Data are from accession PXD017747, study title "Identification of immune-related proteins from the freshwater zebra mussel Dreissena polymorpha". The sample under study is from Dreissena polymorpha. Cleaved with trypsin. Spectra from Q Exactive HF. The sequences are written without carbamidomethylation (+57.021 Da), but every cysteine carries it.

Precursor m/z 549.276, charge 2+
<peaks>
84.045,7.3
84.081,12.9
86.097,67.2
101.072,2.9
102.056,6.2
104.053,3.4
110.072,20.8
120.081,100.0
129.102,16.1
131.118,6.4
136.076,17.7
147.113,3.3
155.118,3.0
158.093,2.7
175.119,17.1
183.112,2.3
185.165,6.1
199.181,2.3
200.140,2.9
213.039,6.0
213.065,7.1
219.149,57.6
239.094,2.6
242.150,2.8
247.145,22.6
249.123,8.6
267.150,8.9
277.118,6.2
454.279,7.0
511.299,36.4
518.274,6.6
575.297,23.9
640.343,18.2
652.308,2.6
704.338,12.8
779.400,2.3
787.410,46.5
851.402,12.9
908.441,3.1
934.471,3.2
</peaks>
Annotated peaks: [(84.045, "immonium E-H2O"), (102.056, "immonium E"), (104.053, "immonium M"), (120.081, "immonium F"), (158.093, "y1-NH3"), (175.119, "y1"), (219.149, "a2"), (247.145, "b2"), (249.123, "int FE-CO"), (277.118, "int FE"), (454.279, "y4-CH4SO"), (511.299, "y5-CH4SO"), (518.274, "y4"), (575.297, "y5"), (640.343, "y6-CH4SO"), (704.338, "y6"), (787.410, "y7-CH4SO"), (851.402, "y7"), (934.471, "y8-CH4SO")]
Sequence: VFFEGPVM(ox)R
Estimated confidence: 99%
Mods: oxidation on M8; Monoisotopic mass: 1096.5376 Da; Intensity explained: 67%; Backbone bonds with an ion: 5 of 8; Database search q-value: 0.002; Residues the ladder does not order: V1-F2, P6-M8